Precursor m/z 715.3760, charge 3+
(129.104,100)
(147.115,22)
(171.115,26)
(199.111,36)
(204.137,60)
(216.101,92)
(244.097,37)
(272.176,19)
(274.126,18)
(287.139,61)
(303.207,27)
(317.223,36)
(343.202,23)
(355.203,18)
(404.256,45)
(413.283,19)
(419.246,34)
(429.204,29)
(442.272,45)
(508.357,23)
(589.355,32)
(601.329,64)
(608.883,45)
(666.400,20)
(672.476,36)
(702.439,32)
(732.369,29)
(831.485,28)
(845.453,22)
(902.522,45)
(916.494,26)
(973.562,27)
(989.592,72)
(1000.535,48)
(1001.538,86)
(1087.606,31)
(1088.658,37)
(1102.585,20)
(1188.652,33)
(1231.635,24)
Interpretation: TNAIEDEKVEVALMPEVEK
Est. probability: 0.90
Also possible: none
Chemical formula: C92H154N22O34S
Monoisotopic mass: 2143.0719 Da
Intensity explained: 29%
Bonds covered: 7 of 18
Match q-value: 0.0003
Measured neutral mass: 2143.106 Da
Order not shown by the fragments: T1-N2, I4-V11, P15-E18
Interpreted peaks:
(129.104,100) "y1-H2O"
(147.115,22) "y1"
(171.115,26) "unassigned"
(199.111,36) "unassigned"
(204.137,60) "unassigned"
(216.101,92) "b2"
(244.097,37) "unassigned"
(272.176,19) "unassigned"
(274.126,18) "unassigned"
(287.139,61) "b3"
(303.207,27) "unassigned"
(317.223,36) "unassigned"
(343.202,23) "unassigned"
(355.203,18) "unassigned"
(404.256,45) "unassigned"
(413.283,19) "unassigned"
(419.246,34) "unassigned"
(429.204,29) "internal-AIED"
(442.272,45) "unassigned"
(508.357,23) "unassigned"
(589.355,32) "unassigned"
(601.329,64) "y5"
(608.883,45) "unassigned"
(666.400,20) "unassigned"
(672.476,36) "unassigned"
(702.439,32) "unassigned"
(732.369,29) "y6"
(831.485,28) "unassigned"
(845.453,22) "y7"
(902.522,45) "unassigned"
(916.494,26) "y8"
(973.562,27) "unassigned"
(989.592,72) "unassigned"
(1000.535,48) "unassigned"
(1001.538,86) "unassigned"
(1087.606,31) "unassigned"
(1088.658,37) "unassigned"
(1102.585,20) "unassigned"
(1188.652,33) "unassigned"
(1231.635,24) "unassigned"
Likely also present: VDKVGNLQFIIGK (2+, m/z 715.94): y2 (204.137); y3 (317.223); b3 (343.202); b4 (442.272); y9 (989.592); y10 (1088.658)

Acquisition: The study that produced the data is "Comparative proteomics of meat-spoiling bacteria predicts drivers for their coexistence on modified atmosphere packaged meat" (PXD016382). The sample: material: bacterial cells; medium: meat simulation medium; time: exponential growth phase. Enzyme: trypsin. Spectra from Q Exactive HF-X, fragmentation method HCD.